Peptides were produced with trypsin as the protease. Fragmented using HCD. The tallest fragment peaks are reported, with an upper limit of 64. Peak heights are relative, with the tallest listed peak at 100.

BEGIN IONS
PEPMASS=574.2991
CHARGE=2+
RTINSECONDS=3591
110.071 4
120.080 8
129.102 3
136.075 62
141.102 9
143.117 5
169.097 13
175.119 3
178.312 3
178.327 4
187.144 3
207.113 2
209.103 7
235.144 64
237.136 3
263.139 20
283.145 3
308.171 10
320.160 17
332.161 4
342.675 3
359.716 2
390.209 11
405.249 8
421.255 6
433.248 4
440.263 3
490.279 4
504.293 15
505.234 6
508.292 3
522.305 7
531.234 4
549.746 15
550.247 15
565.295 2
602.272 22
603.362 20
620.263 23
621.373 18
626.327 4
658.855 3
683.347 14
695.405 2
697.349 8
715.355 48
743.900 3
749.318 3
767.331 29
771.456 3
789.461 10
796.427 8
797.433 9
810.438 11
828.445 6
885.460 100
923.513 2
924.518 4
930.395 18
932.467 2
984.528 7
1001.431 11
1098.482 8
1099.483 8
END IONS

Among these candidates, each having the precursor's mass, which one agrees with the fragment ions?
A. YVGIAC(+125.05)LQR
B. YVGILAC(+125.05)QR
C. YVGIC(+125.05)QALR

B, namely YVGILAC(+125.05)QR.

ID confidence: 0.99
Annotated peaks: y7 at 885.46, a2 at 235.14, imm. Y at 136.08, y5 at 715.36, y4 at 602.27, b2 at 263.14, b3 at 320.16, a4 at 405.25, y8 at 984.53, y6 at 828.45, y3 at 531.23, b4 at 433.25, y1 at 175.12, precursor-H2O++ at 565.30
Looks chimeric with: DLKPENILLGADGHVK, 3+, precursor 573.65. Ions: y4 at 440.26, y6 at 626.33, y7 at 683.35, b6 at 697.35, y8 at 796.43, b7 at 810.44, b8 at 923.51